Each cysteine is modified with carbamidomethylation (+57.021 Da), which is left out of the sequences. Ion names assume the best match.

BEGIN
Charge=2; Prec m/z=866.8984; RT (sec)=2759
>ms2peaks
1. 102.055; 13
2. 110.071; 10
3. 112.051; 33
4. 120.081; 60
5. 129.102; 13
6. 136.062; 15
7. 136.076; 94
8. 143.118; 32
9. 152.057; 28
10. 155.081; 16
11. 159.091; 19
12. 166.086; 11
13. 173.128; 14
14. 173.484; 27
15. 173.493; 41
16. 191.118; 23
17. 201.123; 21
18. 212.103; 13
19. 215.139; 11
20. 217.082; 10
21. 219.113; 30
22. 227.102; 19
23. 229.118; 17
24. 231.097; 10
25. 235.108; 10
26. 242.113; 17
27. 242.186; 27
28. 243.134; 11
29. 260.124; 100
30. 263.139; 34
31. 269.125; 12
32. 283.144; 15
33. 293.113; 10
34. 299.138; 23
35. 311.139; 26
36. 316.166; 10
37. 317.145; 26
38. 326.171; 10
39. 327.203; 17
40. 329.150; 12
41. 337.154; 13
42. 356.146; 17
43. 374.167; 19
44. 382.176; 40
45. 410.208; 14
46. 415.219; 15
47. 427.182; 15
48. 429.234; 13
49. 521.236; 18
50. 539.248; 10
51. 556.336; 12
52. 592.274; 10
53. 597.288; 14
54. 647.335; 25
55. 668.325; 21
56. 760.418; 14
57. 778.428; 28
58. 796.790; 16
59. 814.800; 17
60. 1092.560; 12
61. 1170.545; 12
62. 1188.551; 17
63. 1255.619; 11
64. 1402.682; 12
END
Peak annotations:
m/z 260.124: y3 +PGS
m/z 317.145: y4 +G
m/z 374.167: y5 +G
m/z 521.236: y6 +F
m/z 592.274: y7 +A
m/z 1188.551: y13
m/z 219.113: b2 +AF
m/z 382.176: b3 +Y
m/z 242.113: y3-H2O
m/z 299.138: y4-H2O
m/z 1170.545: y13-H2O
m/z 191.118: a2
m/z 212.103: internal-GGP
m/z 269.125: internal-GGPG
m/z 356.146: internal-PEE
m/z 427.182: internal-PEEA
m/z 597.288: internal-PEEAGL
m/z 102.055: immonium E
m/z 120.081: immonium F
m/z 136.076: immonium Y
Candidates, best first:
1. AFYYPEEAGLAFGGPGS 99%
Error: +2.4 ppm | Explained intensity: 43% | Backbone bonds with an ion: 8 of 16 | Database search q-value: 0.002 | From protein: Dopamine beta-hydroxylase (DBH, P09172) | Termini: one end was not made by the enzyme | Order not fixed by the main ion series: A1-F2, P5-L10, P15-S17

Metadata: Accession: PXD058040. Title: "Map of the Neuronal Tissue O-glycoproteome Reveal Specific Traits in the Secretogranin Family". The sample comes from Homo sapiens. Sample details: strain: SH-SY5Y; material: conditioned culture medium (secretome); genotype: wild type; medium: serum-free RPMI. The peptides come from proteins digested with trypsin. Spectra were recorded on Orbitrap Fusion using HCD fragmentation.